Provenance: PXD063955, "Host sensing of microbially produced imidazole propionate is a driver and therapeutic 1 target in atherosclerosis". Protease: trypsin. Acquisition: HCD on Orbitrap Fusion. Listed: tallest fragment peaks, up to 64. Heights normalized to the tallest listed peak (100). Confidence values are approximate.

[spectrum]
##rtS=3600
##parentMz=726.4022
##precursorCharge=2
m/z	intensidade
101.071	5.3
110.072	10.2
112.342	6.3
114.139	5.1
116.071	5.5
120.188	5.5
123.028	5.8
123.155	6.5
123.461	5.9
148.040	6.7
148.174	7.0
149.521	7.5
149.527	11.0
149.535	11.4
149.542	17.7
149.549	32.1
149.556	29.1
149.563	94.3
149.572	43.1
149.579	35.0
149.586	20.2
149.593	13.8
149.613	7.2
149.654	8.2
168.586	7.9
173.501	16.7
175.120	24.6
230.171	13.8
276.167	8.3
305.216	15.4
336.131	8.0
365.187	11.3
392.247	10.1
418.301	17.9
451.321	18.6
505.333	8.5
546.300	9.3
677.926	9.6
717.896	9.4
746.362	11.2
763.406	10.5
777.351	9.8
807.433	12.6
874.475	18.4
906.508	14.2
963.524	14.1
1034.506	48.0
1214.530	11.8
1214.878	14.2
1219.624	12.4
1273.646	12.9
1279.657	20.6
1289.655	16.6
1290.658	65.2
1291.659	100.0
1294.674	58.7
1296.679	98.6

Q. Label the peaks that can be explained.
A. 175.120 (y1 +R); 276.167 (y2 +T); 546.300 (y5 +GVN); 874.475 (y8 +QTV); 1034.506 (y9 +C(cam)); 418.301 (b1 +(tmtpro)-I); 807.433 (b4 +C(cam)QT); 906.508 (b5 +V); 963.524 (b6 +G); 717.896 (precursor-17^2); 101.071 (immonium Q); 305.216 (whole tag)

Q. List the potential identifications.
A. (tmtpro)-IC(cam)QTVGVNTR
Assignment confidence: confident, 99%
Competing matches: n/a